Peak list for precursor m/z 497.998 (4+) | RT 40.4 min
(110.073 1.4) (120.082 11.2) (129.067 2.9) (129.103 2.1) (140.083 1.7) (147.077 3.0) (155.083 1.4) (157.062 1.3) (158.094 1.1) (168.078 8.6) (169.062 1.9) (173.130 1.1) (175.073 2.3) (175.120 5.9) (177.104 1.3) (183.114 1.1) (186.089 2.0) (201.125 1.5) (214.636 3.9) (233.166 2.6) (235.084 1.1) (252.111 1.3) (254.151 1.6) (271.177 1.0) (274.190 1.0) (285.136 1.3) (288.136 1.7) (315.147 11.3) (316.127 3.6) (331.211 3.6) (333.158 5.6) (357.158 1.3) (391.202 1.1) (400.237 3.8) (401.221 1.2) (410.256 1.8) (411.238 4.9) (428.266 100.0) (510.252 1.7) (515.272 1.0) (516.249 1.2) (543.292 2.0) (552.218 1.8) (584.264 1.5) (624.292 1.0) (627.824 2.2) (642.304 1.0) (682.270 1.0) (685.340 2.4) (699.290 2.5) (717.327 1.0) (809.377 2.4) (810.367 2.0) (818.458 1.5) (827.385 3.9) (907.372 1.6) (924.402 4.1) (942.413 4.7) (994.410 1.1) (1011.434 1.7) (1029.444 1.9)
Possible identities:
  QGFLSSN(+0.98)GQNHFKDPGVR 95%
Theoretical neutral mass: 1987.9500 Da
Explained intensity: 77%
Bonds covered: 10 of 17
Taxon: Homo sapiens
Measured neutral mass: 1987.963 Da
Stretches of unproven order: Q1-G2, L4-S6, G8-H11, F12-K13
Peaks accounted for:
(110.073 1.4) [H immonium] (120.082 11.2) [F immonium] (129.067 2.9) [?] (129.103 2.1) [?] (140.083 1.7) [?] (147.077 3.0) [SS-CO internal] (155.083 1.4) [PG internal] (157.062 1.3) [SS-H2O internal] (158.094 1.1) [a2] (168.078 8.6) [b2-H2O] (169.062 1.9) [b2-NH3] (173.130 1.1) [LS-CO internal] (175.073 2.3) [SS internal] (175.120 5.9) [y1] (177.104 1.3) [?] (183.114 1.1) [LS-H2O internal] (186.089 2.0) [b2] (201.125 1.5) [LS internal] (214.636 3.9) [y4 2+] (233.166 2.6) [?] (235.084 1.1) [?] (252.111 1.3) [NH internal] (254.151 1.6) [PGV internal] (271.177 1.0) [?] (274.190 1.0) [y2] (285.136 1.3) [HF internal] (288.136 1.7) [?] (315.147 11.3) [b3-H2O] (316.127 3.6) [?] (331.211 3.6) [y3] (333.158 5.6) [b3] (357.158 1.3) [?] (391.202 1.1) [FKD internal] (400.237 3.8) [?] (401.221 1.2) [y7-NH3 2+] (410.256 1.8) [y4-H2O] (411.238 4.9) [y4-NH3] (428.266 100.0) [y4] (510.252 1.7) [?] (515.272 1.0) [?] (516.249 1.2) [b5-NH3] (543.292 2.0) [y5] (552.218 1.8) [?] (584.264 1.5) [?] (624.292 1.0) [?] (627.824 2.2) [y11 2+] (642.304 1.0) [?] (682.270 1.0) [?] (685.340 2.4) [y12 2+] (699.290 2.5) [?] (717.327 1.0) [b7-H2O] (809.377 2.4) [?] (810.367 2.0) [?] (818.458 1.5) [y7] (827.385 3.9) [?] (907.372 1.6) [?] (924.402 4.1) [?] (942.413 4.7) [?] (994.410 1.1) [?] (1011.434 1.7) [?] (1029.444 1.9) [?]

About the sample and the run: organism=Homo sapiens. For digestion, trypsin was used. Fragmentation | HCD.